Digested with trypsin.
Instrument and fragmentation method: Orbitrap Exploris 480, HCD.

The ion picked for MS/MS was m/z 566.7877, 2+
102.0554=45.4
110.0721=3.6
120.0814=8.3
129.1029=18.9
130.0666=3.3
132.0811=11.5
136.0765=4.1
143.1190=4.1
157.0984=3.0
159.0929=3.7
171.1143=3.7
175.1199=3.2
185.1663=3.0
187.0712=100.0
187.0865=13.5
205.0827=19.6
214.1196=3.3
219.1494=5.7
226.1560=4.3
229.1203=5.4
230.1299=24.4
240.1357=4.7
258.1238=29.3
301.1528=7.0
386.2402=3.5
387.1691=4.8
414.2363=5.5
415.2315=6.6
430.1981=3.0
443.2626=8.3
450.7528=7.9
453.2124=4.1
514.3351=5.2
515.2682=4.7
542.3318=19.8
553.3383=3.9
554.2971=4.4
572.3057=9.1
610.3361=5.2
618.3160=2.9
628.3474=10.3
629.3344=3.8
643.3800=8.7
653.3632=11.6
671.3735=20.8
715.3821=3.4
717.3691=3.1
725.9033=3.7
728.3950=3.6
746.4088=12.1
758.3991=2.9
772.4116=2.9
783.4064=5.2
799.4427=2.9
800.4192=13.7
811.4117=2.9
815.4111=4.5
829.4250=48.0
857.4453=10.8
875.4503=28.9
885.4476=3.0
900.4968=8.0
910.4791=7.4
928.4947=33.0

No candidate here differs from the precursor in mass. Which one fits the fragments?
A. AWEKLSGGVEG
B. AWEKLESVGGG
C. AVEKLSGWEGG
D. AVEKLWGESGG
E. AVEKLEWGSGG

A, i.e. AWEKLSGGVEG.

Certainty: 99%
Explained peaks: 102.0554 is E immonium | 129.1029 is internal GV-CO | 157.0984 is internal GV | 159.0929 is W immonium | 187.0712 is y2-H2O | 205.0827 is y2 | 214.1196 is internal GGV | 229.1203 is internal VE | 230.1299 is a2 | 258.1238 is b2 | 301.1528 is internal SGGV | 386.2402 is internal KLSG | 387.1691 is b3 | 515.2682 is b4 | 610.3361 is b5-H2O | 618.3160 is y7 | 628.3474 is b5 | 715.3821 is b6 | 728.3950 is y8-H2O | 746.4088 is y8 | 772.4116 is b7 | 811.4117 is b8-H2O | 829.4250 is b8 | 857.4453 is y9-H2O | 875.4503 is y9 | 900.4968 is a9 | 910.4791 is b9-H2O | 928.4947 is b9